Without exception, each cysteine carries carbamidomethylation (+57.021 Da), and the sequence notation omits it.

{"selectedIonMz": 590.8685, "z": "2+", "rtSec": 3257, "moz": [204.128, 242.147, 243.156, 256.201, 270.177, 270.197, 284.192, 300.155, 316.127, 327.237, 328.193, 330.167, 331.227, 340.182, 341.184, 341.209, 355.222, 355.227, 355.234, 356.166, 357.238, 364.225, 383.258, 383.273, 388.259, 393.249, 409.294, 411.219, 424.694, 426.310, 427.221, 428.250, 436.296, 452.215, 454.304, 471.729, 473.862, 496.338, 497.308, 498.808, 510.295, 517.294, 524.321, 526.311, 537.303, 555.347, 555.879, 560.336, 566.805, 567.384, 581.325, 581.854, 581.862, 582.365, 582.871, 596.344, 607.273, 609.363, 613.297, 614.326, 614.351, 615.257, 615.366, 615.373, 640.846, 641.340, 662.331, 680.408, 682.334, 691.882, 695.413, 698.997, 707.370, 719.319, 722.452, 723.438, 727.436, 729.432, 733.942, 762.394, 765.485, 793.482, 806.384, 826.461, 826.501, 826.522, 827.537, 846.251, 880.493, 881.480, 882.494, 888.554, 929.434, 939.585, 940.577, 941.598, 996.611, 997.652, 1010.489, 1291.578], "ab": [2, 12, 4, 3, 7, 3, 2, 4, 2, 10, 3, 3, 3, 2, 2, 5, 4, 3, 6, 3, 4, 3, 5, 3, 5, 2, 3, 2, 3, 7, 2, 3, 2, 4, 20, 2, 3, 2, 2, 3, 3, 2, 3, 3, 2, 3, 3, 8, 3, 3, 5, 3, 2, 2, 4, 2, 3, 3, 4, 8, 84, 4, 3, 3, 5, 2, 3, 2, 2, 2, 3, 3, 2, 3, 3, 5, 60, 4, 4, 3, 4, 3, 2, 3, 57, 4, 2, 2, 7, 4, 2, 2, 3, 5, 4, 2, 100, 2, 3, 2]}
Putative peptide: AIGLVIPELAGK (very strong, 99%)
Precursor mass error: -0.2 ppm
Share of listed intensity explained: 62%
Protein match: glyceraldehyde-3-phosphate dehydrogenase (NAD(P)(+)) (phosphorylating) (NEF87_004364, A0ABY6HZS9)
Annotated peaks: 242.147 -> b3, 327.237 -> a4, 355.222 -> y7-H2O²⁺, 355.234 -> b4, 364.225 -> y7²⁺, 388.259 -> y4, 426.310 -> a5, 436.296 -> b5-H2O, 454.304 -> b5, 498.808 -> y10²⁺, 517.294 -> y5, 555.347 -> y11²⁺, 567.384 -> b6, 581.862 -> prec-H2O²⁺, 582.365 -> prec-NH3²⁺, 596.344 -> y6-H2O, 614.351 -> y6, 727.436 -> y7, 765.485 -> a8, 793.482 -> b8, 826.501 -> y8, 888.554 -> b9-H2O, 939.585 -> y9, 996.611 -> y10

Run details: Sampled organism(s): Candidatus Lokiarchaeum ossiferum. Conditions of this sample: material: formaldehyde-crosslinked cell lysate; treatment: anti-Lokiactin antibody pull-down; extract: immunoprecipitation, on-bead digest. Cleavage enzyme: trypsin. The peptides were measured on timsTOF HT.